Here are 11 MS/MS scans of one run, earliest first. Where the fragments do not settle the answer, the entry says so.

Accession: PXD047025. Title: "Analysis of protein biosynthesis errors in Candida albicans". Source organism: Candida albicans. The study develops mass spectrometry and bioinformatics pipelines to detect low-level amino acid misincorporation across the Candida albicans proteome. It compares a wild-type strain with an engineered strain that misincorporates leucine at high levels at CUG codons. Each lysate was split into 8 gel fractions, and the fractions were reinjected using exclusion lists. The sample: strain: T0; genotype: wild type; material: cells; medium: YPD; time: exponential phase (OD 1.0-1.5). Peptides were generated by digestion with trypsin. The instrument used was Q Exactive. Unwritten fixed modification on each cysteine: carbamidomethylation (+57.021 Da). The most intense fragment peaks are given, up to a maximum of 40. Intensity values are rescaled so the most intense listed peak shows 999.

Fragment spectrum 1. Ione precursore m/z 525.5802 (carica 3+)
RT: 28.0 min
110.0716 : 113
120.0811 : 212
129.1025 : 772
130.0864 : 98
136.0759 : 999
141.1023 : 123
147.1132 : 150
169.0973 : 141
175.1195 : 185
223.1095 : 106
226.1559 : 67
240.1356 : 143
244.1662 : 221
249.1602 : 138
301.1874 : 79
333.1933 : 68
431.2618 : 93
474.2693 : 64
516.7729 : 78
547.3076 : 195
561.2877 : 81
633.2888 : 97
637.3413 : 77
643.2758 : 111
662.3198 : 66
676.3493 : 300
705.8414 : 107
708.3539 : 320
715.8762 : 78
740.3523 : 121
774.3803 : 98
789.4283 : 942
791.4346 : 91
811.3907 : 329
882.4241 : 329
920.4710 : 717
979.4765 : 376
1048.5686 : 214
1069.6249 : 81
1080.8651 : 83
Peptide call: no reliable match

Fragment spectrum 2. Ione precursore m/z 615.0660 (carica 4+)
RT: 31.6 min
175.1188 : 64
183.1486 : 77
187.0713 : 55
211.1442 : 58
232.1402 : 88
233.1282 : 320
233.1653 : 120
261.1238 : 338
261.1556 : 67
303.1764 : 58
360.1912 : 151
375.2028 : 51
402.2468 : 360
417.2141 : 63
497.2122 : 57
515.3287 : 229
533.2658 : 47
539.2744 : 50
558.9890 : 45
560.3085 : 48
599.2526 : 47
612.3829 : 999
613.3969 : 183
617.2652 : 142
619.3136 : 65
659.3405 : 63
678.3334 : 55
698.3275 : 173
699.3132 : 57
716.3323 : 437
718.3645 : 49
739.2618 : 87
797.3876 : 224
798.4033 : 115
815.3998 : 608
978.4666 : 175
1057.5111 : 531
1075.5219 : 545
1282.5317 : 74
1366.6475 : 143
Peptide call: unidentified

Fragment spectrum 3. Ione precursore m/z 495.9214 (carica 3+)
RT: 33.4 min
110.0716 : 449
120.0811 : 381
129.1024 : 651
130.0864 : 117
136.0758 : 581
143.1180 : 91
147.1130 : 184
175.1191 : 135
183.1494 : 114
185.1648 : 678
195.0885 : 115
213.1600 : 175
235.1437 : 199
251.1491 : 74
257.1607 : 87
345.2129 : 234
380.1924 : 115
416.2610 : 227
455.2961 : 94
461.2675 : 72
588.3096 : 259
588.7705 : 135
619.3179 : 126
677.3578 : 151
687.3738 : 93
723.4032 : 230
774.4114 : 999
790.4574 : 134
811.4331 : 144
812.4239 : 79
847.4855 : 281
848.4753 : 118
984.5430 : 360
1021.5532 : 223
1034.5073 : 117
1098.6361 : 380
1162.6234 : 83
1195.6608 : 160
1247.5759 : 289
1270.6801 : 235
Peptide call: unassigned

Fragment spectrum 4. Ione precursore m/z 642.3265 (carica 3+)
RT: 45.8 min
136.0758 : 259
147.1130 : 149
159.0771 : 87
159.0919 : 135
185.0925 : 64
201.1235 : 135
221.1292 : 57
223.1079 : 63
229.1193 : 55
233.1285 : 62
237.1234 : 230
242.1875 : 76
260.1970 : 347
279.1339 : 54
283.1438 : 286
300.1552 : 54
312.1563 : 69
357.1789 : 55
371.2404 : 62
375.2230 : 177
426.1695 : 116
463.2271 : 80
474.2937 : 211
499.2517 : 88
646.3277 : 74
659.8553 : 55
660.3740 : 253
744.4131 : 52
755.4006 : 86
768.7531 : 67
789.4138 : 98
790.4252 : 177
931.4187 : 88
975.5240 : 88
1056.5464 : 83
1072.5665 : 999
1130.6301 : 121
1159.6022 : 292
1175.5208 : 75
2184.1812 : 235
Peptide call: FYDALGVSPNASDAELKK
Confidence: high, 90%
Also possible: -
Calculated mass: 1923.9578 Da | Matched intensity: 46%
Ions assigned: imm. Y 136.0758, y1 147.1130, AS internal 159.0771, SP internal 185.0925, LK internal 242.1875, a2 283.1438, DAL internal 300.1552, DALG internal 357.1789, b3 426.1695, y7 790.4252, y9 975.5240, y10 1072.5665, y11 1159.6022

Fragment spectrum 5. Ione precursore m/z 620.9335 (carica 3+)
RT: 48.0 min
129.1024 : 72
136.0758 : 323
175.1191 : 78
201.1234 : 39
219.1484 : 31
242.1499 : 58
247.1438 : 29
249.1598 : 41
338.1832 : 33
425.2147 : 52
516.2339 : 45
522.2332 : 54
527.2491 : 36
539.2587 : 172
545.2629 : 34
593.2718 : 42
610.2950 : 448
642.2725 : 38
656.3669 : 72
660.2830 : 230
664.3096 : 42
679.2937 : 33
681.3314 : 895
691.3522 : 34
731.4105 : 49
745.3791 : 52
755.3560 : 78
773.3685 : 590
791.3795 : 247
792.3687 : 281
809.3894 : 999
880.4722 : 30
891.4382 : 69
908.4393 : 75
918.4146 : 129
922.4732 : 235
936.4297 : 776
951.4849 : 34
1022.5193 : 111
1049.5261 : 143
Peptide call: unknown
Several fragments fit a peptide of similar m/z: KEDATDLYIQAANSYR, charge 3, m/z 619.97; its peaks: y1 175.1191, y2 338.1832, y3 425.2147, y4 539.2587, y5 610.2950, b6 660.2830, y6 681.3314, b7 773.3685, y7 809.3894, y8 922.4732, b8 936.4297

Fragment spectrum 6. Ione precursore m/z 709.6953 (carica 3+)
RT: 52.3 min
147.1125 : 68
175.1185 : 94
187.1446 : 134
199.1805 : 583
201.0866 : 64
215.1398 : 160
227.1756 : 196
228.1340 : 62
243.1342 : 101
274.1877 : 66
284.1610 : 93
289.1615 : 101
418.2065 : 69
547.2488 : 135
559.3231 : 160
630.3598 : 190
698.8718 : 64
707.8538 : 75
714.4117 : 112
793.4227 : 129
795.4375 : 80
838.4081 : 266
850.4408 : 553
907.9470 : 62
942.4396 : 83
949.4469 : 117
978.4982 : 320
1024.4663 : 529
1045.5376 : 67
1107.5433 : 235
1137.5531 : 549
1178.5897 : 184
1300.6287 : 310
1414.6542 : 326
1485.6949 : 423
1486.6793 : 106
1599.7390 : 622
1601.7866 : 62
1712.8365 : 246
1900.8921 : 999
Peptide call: no confident match

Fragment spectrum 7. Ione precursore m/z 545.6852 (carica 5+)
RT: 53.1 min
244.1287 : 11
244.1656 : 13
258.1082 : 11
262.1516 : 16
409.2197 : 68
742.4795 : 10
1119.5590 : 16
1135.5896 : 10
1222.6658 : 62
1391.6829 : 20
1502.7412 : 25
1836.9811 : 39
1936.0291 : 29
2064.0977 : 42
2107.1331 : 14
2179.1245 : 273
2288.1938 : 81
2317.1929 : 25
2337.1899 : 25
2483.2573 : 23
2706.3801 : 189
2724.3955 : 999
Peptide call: [-17.0265]-QLFVRPLRNDVTREEVQDHFSR
Confidence: high, 90%
Also possible: -
Calculated mass: 2723.3892 Da | Matched intensity: 79%
Ions assigned: y2 262.1516, y3 409.2197, b10 1222.6658, y12 1502.7412, b15 1836.9811, b16 1936.0291, b17 2064.0977, b18 2179.1245, y20-NH3 2483.2573, prec 2724.3955

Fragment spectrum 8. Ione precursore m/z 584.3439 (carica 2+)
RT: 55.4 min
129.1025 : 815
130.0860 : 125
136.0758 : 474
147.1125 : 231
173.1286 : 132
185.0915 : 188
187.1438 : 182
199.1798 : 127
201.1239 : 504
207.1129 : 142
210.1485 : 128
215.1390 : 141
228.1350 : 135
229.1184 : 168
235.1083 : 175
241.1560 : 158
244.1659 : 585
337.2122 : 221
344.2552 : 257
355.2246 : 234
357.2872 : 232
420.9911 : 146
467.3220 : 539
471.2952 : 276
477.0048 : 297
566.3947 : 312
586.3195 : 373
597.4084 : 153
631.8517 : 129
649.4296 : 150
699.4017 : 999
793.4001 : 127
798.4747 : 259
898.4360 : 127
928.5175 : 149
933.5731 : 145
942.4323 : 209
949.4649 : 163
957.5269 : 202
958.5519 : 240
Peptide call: YAANVIIYLK
Confidence: low, 50%
Also possible: -
Ions assigned: y1-H2O 129.1025, y1-NH3 130.0860, imm. Y 136.0758, y1 147.1125, a2 207.1129, b2 235.1083, y5 649.4296, y8 933.5731

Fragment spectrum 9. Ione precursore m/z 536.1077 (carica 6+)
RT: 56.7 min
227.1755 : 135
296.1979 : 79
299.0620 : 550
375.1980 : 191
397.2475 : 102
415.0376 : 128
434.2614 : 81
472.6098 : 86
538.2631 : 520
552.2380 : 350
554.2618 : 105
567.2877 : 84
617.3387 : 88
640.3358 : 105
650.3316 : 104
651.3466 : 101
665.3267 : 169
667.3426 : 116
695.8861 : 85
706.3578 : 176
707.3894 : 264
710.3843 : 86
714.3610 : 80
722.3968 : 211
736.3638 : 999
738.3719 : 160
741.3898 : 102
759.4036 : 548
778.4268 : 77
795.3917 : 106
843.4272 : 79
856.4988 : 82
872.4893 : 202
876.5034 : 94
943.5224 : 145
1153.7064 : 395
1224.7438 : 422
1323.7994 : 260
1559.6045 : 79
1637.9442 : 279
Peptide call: not identified

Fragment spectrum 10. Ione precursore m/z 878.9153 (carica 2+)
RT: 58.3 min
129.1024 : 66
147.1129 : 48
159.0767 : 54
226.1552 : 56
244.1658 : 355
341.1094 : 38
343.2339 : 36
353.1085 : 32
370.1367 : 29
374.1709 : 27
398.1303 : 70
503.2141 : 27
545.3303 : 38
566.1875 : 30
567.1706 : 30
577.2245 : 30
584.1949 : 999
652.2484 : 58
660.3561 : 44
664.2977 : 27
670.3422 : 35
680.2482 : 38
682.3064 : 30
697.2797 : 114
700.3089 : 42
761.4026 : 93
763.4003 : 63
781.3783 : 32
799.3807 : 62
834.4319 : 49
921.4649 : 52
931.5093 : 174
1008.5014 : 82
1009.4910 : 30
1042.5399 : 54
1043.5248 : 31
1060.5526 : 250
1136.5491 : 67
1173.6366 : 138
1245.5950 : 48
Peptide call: ASLAMAYNVSIENMDK
Confidence: very low, 25%
Also possible: TGQFGWSANMERIMK as its M+1 isotope (very low, 5%)
Another sequence also explains some of the peaks.
Ions assigned (best match): y1-H2O 129.1024, y1 147.1129, b2 159.0767, a3 244.1658, b9 921.4649, b10 1008.5014

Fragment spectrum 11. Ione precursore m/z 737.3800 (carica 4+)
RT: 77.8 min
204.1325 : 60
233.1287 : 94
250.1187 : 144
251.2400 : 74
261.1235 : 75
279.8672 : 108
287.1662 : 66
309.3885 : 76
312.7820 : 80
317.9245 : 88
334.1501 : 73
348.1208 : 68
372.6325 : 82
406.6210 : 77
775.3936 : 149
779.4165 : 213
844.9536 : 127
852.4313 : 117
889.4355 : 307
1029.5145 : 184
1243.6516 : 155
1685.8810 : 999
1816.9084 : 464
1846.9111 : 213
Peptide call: TPEEKEALRLEFLEMLQNGQDLASGK
Confidence: low, 60%
Also possible: -
Ions assigned: y2 204.1325, y8 775.3936, y9 889.4355, b17++ 1029.5145, b14 1685.8810, b15 1816.9084